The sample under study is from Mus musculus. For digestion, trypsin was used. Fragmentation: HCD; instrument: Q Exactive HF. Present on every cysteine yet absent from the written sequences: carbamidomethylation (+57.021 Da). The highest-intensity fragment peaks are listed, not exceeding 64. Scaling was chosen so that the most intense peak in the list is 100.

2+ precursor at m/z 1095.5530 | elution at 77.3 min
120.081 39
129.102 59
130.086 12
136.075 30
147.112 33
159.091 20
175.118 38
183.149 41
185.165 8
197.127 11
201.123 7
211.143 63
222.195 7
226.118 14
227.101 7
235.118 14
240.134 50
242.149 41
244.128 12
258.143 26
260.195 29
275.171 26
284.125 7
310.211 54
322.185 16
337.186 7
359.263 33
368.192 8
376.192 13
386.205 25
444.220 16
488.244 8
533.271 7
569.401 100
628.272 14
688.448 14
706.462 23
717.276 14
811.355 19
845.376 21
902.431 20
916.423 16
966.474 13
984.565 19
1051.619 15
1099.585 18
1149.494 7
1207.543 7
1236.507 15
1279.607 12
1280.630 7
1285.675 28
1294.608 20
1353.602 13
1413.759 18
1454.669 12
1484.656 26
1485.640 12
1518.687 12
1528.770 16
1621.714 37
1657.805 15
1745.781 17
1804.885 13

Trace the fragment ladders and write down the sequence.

For the precursor at m/z 1095.5530 in charge state 2+, the neutral mass is 2189.091 Da.

The y ions, taken from the C-terminus, build up from water plus a proton (19.018):
y1 147.112: +128.094 = K
y2 260.195: +113.083 = L/I
y3 359.263: +99.068 = V
y5 569.401: +210.138 = a gap that could be L/I + P
y6 706.462: +137.061 = H
y8 984.565: +278.103 = a gap that could be D + Y, or F + M
y9 1099.585: +115.020 = D
y10 1285.675: +186.090 = W
y11 1413.759: +128.084 = K
y12 1528.770: +115.011 = D
y14 1804.885: +276.115 = a gap that could be E + F
MH+ minus the last y ion: 385.21 = a gap of unknown composition

Series: b; read from: N-terminus; start: a proton (1.007):
b ion 258.143: +257.136 = a gap that could be A + W, or E + K, or R + T
b ion 386.205: +128.062 = Q
b ion 533.271: +147.066 = F
b ion 1353.602: +820.331 = a gap of unknown composition
b ion 1484.656: +131.054 = M
b ion 1621.714: +137.058 = H

From b 533.271, y 1528.770 and the neutral mass: 129.07 = E
From b 1353.602, y 984.565 and the neutral mass: 147.06 = F

Together the steps give {257.136}QFEDKWDFMH{210.138}VLK, with each open stretch written as its mass. Read L as L or I.

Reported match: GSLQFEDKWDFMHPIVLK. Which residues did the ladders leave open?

- GSL: calculated 257.138, observed 257.136
- PI: calculated 210.137, observed 210.138
Calculated mass 2189.098 Da; observed 2189.091 Da.

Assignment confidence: almost certain
Fragment matches:
ion	m/z
imm F	120.081
y1-H2O	129.102
y1-NH3	130.086
y1	147.112
imm W	159.091
int PI-CO	183.149
int SL	201.123
int PI	211.143
int HP	235.118
b3-H2O	240.134
int LQ	242.149
int DK	244.128
b3	258.143
y2	260.195
int PIV	310.211
y3	359.263
b4-H2O	368.192
b4	386.205
b5	533.271
y5	569.401
y6	706.462
b13²⁺	811.355
b15²⁺	916.423
y8	984.565
y9	1099.585
y10	1285.675
b11	1353.602
y11	1413.759
b12	1484.656
y12	1528.770
b13	1621.714
y14	1804.885